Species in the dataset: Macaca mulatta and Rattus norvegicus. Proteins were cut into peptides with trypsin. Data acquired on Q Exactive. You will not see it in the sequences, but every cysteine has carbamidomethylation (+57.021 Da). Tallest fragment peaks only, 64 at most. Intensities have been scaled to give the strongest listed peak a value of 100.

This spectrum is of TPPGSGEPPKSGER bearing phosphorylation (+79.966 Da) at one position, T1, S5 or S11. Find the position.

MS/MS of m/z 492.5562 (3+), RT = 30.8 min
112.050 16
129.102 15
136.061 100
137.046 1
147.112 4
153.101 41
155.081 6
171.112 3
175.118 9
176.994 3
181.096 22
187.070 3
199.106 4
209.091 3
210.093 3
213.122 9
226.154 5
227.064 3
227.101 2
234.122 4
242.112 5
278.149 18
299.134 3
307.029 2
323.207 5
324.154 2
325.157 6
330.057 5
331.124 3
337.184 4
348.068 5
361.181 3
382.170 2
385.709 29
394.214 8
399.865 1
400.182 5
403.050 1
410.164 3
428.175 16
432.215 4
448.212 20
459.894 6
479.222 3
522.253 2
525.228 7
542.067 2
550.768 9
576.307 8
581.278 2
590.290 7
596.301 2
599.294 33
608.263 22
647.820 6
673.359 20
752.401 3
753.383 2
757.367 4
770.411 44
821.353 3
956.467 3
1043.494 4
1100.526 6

T1 is the modified position, so the peptide reads T(ph)PPGSGEPPKSGER. The signal assigned to y11(2+) at 550.768, y12(2+) at 599.294 and y13(2+) at 647.820 is compatible with T1 and not with S5. T1 accounts for y7(2+) at 385.709, y12(2+) at 599.294 and y7 at 770.411, which S11 cannot do.

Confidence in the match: confident
Annotation: [(155.081, "PG internal"), (175.118, "y1"), (181.096, "y3(2+)"), (187.070, "GE internal"), (199.106, "EP-CO internal"), (209.091, "EP-H2O internal"), (226.154, "PK internal"), (227.101, "EP internal"), (242.112, "PGS internal"), (278.149, "b3-H3PO4"), (299.134, "PGSG internal"), (323.207, "PPK internal"), (324.154, "EPP internal"), (331.124, "GSGE internal"), (337.184, "y6(2+)"), (361.181, "y3"), (385.709, "y7(2+)"), (399.865, "y12(3+)"), (428.175, "PGSGE internal"), (432.215, "y13(3+)"), (448.212, "y4"), (459.894, "p-H3PO4(3+)"), (479.222, "b6-H3PO4"), (522.253, "y10(2+)"), (525.228, "PPGSGE internal"), (550.768, "y11(2+)"), (576.307, "y5"), (590.290, "y12-H2O(2+)"), (596.301, "PPKSGE internal"), (599.294, "y12(2+)"), (608.263, "b7-H3PO4"), (647.820, "y13(2+)"), (673.359, "y6"), (752.401, "y7-H2O"), (753.383, "y7-NH3"), (770.411, "y7"), (956.467, "y9"), (1100.526, "y11")]